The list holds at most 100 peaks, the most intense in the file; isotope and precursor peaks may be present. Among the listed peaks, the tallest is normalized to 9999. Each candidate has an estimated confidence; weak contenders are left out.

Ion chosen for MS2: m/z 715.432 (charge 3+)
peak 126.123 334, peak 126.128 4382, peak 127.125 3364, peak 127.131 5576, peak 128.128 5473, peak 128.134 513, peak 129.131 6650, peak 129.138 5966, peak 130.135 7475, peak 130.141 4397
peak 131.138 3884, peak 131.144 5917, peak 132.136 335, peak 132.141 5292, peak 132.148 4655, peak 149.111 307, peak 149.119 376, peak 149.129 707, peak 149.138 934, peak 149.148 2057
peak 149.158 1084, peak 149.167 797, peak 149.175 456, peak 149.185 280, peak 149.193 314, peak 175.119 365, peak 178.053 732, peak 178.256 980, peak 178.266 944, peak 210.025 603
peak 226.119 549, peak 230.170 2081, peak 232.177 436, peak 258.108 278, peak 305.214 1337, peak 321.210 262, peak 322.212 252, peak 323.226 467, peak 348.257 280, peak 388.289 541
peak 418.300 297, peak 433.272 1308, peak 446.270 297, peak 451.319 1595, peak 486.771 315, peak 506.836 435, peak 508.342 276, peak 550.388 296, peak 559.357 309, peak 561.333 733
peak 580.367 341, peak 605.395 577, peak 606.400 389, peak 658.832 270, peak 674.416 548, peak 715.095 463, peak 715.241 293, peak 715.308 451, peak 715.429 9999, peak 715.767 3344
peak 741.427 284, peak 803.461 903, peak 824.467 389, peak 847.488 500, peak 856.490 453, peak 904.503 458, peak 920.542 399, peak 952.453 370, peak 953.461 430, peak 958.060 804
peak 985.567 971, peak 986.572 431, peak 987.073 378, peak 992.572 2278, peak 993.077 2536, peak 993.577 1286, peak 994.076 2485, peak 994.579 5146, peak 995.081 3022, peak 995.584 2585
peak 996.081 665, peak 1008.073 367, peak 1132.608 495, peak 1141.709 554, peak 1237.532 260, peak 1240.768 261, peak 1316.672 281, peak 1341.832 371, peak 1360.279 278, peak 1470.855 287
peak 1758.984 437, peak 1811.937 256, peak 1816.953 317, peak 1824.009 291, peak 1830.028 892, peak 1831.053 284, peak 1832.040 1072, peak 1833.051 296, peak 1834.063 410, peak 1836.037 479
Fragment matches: y1 +K[TMTpro] = 451.319; y2 +E = 580.367; y3^2+ +K[TMTpro] = 506.836; y4 +E = 1141.709; y5 +V = 1240.768; y6 +T = 1341.832; y7 +E = 1470.855; b1 +[TMTpro]-Q = 433.272; b2 +Q = 561.333; b3 +L = 674.416; b4 +E = 803.461; b5 +T = 904.503; b7 +VE = 1132.608; b9^2+ +K[TMTpro]E = 847.488; b6-18 = 985.567; precursor^3+ = 715.429; cleaved tag = 305.214; reporter = 126.123; reporter = 126.128; reporter = 127.125; reporter = 127.131; reporter = 128.128; reporter = 128.134; reporter = 129.131; reporter = 129.138; reporter = 130.135; reporter = 130.141; reporter = 131.138; reporter = 131.144; reporter = 132.136; reporter = 132.141; reporter = 132.148; precursor^3+ M+1 = 715.767; b6-18 M+1 = 986.572
Candidate: [TMTpro]-QQLETVEK[TMTpro]EK[TMTpro] - confident, 99%
Calculated monoisotopic mass: 2143.2670 Da; Share of listed intensity explained: 64%; Backbone bonds with an ion: 9 of 9; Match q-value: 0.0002

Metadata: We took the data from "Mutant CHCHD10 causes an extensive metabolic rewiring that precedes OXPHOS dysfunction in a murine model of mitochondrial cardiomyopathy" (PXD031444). The biological source of the sample is Mus musculus. Recorded for this sample: material: heart. Peptides were produced with trypsin as the protease. Spectra from Orbitrap Fusion Lumos, fragmentation method HCD.